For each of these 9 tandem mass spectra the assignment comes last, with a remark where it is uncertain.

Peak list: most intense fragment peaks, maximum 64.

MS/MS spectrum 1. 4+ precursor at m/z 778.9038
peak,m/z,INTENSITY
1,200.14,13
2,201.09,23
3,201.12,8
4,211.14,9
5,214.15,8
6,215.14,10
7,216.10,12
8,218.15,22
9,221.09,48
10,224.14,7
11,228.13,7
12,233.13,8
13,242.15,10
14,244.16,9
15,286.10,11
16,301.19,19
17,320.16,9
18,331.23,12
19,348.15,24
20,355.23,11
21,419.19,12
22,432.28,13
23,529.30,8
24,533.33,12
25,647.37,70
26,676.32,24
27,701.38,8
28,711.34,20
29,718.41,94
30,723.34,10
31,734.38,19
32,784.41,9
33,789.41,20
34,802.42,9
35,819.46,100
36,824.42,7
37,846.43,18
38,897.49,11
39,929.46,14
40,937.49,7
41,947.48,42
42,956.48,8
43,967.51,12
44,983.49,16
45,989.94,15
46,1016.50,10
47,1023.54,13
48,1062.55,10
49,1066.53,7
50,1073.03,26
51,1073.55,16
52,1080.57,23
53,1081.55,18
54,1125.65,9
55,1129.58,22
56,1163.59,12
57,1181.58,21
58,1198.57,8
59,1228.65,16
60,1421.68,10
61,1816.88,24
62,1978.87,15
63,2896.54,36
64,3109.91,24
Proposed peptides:
1. AEFAKEIGTPIIM(ox)HDFLTGGFTANTTLAK selected as M+2 - highly likely, 85%
2. AEFAKEIGTP(ox)IIMHDFLTGGFTANTTLAK selected as M+2 - less likely, 10%
Bond coverage: 18 of 28
Protein match: Ribulose bisphosphate carboxylase large chain (cbbL, Q44176)
Peak annotations under the best match: y2-H2O = 200.14, b2 = 201.09, y2-NH3 = 201.12, internal PI = 211.14, internal LT = 215.14, internal NT = 216.10, y2 = 218.15, a3 = 320.16, y3 = 331.23, b3 = 348.15, b4 = 419.19, y4 = 432.28, y5 = 533.33, y6 = 647.37, b6 = 676.32, y7-NH3 = 701.38, y7 = 718.41, internal PIIM(ox)HD = 723.34, b7 = 789.41, y8-NH3 = 802.42, y8 = 819.46, b8 = 846.43, b9-H2O = 929.46, b9 = 947.48, b17-H2O++ = 956.48, y10 = 1023.54, y11-H2O = 1062.55, b20++ = 1073.03, y20-H2O++ = 1073.55, y11 = 1080.57, y12-H2O = 1163.59, b16 = 1816.88

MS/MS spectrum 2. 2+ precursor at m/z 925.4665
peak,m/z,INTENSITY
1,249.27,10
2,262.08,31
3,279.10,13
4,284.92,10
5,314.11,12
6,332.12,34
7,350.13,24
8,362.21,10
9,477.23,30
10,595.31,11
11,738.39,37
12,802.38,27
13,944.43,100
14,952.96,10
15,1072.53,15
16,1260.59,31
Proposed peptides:
1. VVYDITSKPPGTIEW(ox)E - about even, 40%
2. none of these - about even, 60%
Peak annotations: internal YD = 279.10, y2-H2O = 332.12, y2 = 350.13, b3 = 362.21, b4 = 477.23, internal PPGTIE = 595.31, y8 = 944.43, y9 = 1072.53, y11 = 1260.59

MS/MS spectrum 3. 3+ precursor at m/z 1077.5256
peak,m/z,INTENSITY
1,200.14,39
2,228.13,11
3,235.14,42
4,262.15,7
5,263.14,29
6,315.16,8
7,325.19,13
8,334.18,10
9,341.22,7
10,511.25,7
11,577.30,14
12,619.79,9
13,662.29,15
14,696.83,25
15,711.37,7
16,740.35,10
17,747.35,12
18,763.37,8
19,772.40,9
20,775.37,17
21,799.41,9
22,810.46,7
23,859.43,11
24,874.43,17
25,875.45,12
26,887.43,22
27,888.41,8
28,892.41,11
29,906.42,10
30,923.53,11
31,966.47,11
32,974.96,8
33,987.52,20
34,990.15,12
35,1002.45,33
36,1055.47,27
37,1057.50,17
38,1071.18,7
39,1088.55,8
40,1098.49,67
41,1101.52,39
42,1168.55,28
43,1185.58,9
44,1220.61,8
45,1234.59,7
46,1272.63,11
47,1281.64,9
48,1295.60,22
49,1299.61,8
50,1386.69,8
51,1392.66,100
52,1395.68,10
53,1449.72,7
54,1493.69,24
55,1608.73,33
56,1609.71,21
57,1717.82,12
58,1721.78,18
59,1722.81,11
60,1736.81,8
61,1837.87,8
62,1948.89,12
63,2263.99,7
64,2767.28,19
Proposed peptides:
1. YVAKDGEEYILNLIDTPGHVDFSYEVSR selected as M+1 - highly likely, 95%
Bond coverage: 19 of 27
Protein match: Elongation factor 4 (lepA, B1XK44)
Peak annotations: internal AK = 200.14, internal LN = 228.13, a2 = 235.14, y2 = 262.15, b2 = 263.14, internal AKD = 315.16, b3 = 334.18, internal ILN = 341.22, b5 = 577.30, y10++ = 619.79, y12++ = 696.83, y6 = 740.35, y13++ = 747.35, b7 = 763.37, y7 = 887.43, b8 = 892.41, y17-NH3++ = 966.47, y17++ = 974.96, y8 = 1002.45, b9 = 1055.47, p-H2O+++ = 1071.18, y9 = 1101.52, b10 = 1168.55, b11 = 1281.64, y11 = 1295.60, y12 = 1392.66, b12 = 1395.68, y13 = 1493.69, y14 = 1608.73

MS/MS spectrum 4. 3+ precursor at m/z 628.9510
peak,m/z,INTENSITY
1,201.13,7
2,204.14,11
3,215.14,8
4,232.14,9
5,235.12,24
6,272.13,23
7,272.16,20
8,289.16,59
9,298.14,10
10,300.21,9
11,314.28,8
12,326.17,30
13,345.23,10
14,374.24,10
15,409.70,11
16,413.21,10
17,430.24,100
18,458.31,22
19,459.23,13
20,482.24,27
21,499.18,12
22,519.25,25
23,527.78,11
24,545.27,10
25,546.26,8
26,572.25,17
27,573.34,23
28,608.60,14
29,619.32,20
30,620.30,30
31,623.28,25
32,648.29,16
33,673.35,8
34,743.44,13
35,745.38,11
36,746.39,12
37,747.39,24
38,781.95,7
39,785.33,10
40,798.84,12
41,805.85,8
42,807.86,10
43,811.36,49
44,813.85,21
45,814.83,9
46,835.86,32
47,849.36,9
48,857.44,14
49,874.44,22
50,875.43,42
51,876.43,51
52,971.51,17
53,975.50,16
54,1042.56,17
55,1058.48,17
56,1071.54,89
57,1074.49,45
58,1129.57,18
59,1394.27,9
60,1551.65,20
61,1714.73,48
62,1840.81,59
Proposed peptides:
1. GITINTAHVEYETENR + a calcium ion in place of two protons (+37.947 Da) (site open) - about even, 40%
2. none of these - about even, 60%
Peak annotations: y2-NH3 = 272.13, b3 = 272.16, y2 = 289.16, y4 = 519.25, y14+++ = 572.25, p-NH3+++ = 623.28, y5 = 648.29, b14++ = 798.84, y6 = 811.36, y14-NH3++ = 849.36, b10 = 1074.49, y14 = 1714.73

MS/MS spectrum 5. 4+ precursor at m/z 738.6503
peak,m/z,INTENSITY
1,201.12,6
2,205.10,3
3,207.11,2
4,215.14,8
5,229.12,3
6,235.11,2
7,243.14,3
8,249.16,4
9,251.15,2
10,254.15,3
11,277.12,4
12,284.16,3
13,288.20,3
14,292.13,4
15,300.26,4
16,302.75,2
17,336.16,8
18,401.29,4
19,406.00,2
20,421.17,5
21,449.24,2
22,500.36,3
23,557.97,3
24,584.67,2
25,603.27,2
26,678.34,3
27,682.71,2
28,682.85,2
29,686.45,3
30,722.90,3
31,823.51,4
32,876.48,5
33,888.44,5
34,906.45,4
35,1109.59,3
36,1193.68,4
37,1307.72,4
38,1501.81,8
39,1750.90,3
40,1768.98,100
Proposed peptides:
1. LTSGFEVTAYIPGIGHNLQEHSVVLIR selected as M+1 - almost certain, 99%
Bond coverage: 13 of 26
Peak annotations: internal VT = 201.12, internal GF = 205.10, b2 = 215.14, internal FE = 277.12, b3-H2O = 284.16, y2 = 288.20, internal SGF = 292.13, internal TAY = 336.16, y3 = 401.29, internal TAYI = 449.24, y4 = 500.36, y15+++ = 557.97, y6 = 686.45, y12++ = 722.90, y7 = 823.51, y16-NH3++ = 876.48, b9-H2O = 888.44, b9 = 906.45, y10 = 1193.68, y11 = 1307.72, y13 = 1501.81, y16 = 1768.98

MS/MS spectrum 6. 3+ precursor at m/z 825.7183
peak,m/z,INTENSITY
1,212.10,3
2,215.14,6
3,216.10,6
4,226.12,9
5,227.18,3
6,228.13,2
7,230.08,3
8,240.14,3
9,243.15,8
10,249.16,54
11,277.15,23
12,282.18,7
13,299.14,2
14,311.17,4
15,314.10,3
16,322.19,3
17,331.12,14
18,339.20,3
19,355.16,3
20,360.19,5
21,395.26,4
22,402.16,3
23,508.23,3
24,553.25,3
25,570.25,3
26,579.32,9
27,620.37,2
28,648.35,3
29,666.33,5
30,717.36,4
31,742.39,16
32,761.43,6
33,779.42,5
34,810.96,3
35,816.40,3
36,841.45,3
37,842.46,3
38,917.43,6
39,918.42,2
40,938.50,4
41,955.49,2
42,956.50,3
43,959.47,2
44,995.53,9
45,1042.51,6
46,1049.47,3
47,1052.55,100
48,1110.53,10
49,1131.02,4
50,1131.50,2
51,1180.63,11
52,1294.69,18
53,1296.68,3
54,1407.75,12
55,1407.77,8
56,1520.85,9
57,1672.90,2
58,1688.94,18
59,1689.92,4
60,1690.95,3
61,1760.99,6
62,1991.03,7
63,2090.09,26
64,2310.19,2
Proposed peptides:
1. LTYYTPDYTPKDTDLLAC(cam)FR, carrying a sodium ion in place of a proton (+21.982 Da) at an undetermined site - about even, 40%
2. none of these - about even, 60%
Peak annotations: b2 = 215.14, y2 = 322.19, b3-H2O = 360.19, y4 = 553.25, y5 = 666.33, y6 = 779.42, y15++ = 917.43, y17++ = 1049.47, y9 = 1110.53, y18++ = 1131.02

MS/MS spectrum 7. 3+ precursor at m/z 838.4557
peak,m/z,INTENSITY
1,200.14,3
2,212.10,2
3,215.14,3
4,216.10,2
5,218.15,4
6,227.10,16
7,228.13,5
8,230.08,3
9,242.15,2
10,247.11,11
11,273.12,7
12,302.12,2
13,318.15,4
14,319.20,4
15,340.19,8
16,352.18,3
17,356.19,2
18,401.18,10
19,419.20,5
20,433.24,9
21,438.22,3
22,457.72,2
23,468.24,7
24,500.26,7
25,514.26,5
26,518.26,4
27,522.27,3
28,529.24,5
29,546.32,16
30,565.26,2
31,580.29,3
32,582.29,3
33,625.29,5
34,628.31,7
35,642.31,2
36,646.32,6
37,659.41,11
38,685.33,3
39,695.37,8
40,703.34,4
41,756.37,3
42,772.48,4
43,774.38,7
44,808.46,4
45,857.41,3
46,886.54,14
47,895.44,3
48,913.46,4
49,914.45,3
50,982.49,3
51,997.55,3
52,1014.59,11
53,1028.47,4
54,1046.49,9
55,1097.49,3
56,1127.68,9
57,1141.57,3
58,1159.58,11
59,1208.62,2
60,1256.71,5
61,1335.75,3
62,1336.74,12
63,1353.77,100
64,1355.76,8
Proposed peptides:
1. VM(ox)ATVQGATGNIPELQNLILNTAK selected as M+1 - almost certain, 99%
Bond coverage: 19 of 23
Protein match: Methylthioribose-1-phosphate isomerase (mtnA, B1XJK0)
Peak annotations: y2-H2O = 200.14, internal NT = 216.10, y2 = 218.15, internal PE = 227.10, internal VQ = 228.13, internal LQ = 242.15, b2 = 247.11, internal TGN = 273.12, b3 = 318.15, y3 = 319.20, internal IPE = 340.19, internal LQN = 356.19, b4-H2O = 401.18, b4 = 419.20, y4 = 433.24, internal PELQ = 468.24, b5-H2O = 500.26, b5 = 518.26, y5 = 546.32, internal PELQN = 582.29, b6-H2O = 628.31, b6 = 646.32, y6 = 659.41, b7-H2O = 685.33, internal PELQNL = 695.37, b7 = 703.34, b8-H2O = 756.37, y7 = 772.48, b8 = 774.38, b9-H2O = 857.41, y8 = 886.54, b10-H2O = 914.45, b11-CH4SO = 982.49, y9-NH3 = 997.55, y9 = 1014.59, b11-H2O = 1028.47, b11 = 1046.49, y10 = 1127.68, b12-H2O = 1141.57, b12 = 1159.58, y11 = 1256.71, y12-H2O = 1335.75, y12-NH3 = 1336.74, y12 = 1353.77

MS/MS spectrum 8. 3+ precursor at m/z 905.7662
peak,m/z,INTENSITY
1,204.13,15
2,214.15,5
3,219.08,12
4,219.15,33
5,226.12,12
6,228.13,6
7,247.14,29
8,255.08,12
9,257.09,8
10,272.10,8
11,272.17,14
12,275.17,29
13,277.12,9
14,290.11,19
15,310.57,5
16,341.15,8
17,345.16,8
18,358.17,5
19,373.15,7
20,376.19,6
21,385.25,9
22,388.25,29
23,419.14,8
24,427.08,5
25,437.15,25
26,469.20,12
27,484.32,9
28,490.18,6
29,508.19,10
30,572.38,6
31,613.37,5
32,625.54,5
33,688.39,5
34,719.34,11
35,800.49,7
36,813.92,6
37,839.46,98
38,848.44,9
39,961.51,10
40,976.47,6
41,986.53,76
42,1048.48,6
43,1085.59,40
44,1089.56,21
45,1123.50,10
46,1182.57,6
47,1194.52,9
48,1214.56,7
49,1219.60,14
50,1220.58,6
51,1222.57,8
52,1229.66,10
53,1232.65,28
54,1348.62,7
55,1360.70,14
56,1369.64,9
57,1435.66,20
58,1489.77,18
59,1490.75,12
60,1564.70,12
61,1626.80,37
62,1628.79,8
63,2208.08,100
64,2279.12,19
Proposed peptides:
1. AW(diox)M(ox)APQDQIHEQFVFPEEVLPR - highly likely, 90%
Bond coverage: 13 of 21
Protein match: Photosystem II D2 protein (psbD1, P20898)
Peak annotations: internal M(ox)A = 219.08, internal FV-CO = 219.15, internal PQ = 226.12, internal FV = 247.14, b2-H2O = 272.10, y2 = 272.17, b2 = 290.11, internal PQD = 341.15, b3-CH4SO = 373.15, y3 = 385.25, b3-H2O = 419.14, b3 = 437.15, internal PQDQ = 469.20, y4 = 484.32, b4-H2O = 490.18, b4 = 508.19, y5 = 613.37, internal PQDQIH = 719.34, y13++ = 813.92, y7 = 839.46, y8 = 986.53, y9 = 1085.59, b20++ = 1222.57, y10 = 1232.65, y12 = 1489.77, y13 = 1626.80, y18 = 2208.08, y19 = 2279.12

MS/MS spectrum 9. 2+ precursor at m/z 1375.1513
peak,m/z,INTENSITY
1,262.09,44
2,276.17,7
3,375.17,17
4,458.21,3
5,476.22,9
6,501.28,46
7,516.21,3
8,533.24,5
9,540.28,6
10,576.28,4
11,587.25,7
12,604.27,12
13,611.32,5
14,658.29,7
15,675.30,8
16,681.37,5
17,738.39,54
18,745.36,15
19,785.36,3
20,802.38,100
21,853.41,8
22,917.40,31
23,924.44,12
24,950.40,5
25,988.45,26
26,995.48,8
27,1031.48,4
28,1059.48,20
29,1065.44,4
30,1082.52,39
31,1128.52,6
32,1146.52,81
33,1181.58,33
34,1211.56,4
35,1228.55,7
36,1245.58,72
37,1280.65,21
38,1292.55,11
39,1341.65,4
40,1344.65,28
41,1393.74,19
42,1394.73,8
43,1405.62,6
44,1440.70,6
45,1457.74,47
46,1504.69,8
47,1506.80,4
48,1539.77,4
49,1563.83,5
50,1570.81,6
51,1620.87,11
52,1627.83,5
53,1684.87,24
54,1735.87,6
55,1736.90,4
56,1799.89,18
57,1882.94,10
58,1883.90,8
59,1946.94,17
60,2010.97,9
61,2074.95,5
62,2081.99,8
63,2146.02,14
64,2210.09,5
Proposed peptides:
1. NMITGAAQM(diox)DGGILVVSAADGPM(ox)PQTR - more likely than not, 70%
2. NM(diox)ITGAAQMDGGILVVSAADGPM(ox)PQTR - less likely, 15%
3. none of these - less likely, 15%
Protein match: Elongation factor Tu (tuf, B1XI63)
Peak annotations under the best match: y2 = 276.17, y4 = 501.28, y6-CH4SO = 681.37, y7-CH4SO = 738.39, y6 = 745.36, y7-NH3 = 785.36, y7 = 802.38, y8-CH4SO = 853.41, y8 = 917.40, y9-CH4SO = 924.44, b9 = 950.40, y9 = 988.45, y10-CH4SO = 995.48, y10 = 1059.48, b10 = 1065.44, y11-CH4SO = 1082.52, y11-H2O = 1128.52, y11 = 1146.52, y12-CH4SO = 1181.58, y12-NH3 = 1228.55, y12 = 1245.58, y13-CH4SO = 1280.65, b13 = 1292.55, y13 = 1344.65, y14-CH4SO = 1393.74, b14 = 1405.62, y14-NH3 = 1440.70, y14 = 1457.74, b15 = 1504.69, y16-CH4SO = 1563.83, y15 = 1570.81, y17-CH4SO = 1620.87, y16 = 1627.83, y17 = 1684.87, y18 = 1799.89

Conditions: The study's record names Synechococcus sp. and Picosynechococcus sp. PCC 7002. APEX2 proximity labelling was used to map the thylakoid lumen proteome of the cyanobacterium Synechococcus sp. PCC 7002. Biotinylated proteins from cells expressing lumen-targeted PsbU-APEX2 were compared with those from cells expressing cytoplasmic GFP-APEX2 (two independent samples each) by label-free proteomics. In vivo biotin-phenol/H2O2 labelling, bead-beating lysis in RIPA buffer, streptavidin bead enrichment, on-bead trypsin digestion, STAGE-tip desalting; nanoLC on BEH C18 with a 160 min gradient, Q Exactive HF-X top-12 DDA; MaxQuant LFQ. The sample was digested using trypsin. The instrument used was Q Exactive HF-X. Fragments with a clear isotope pattern were recalculated as singly charged ions.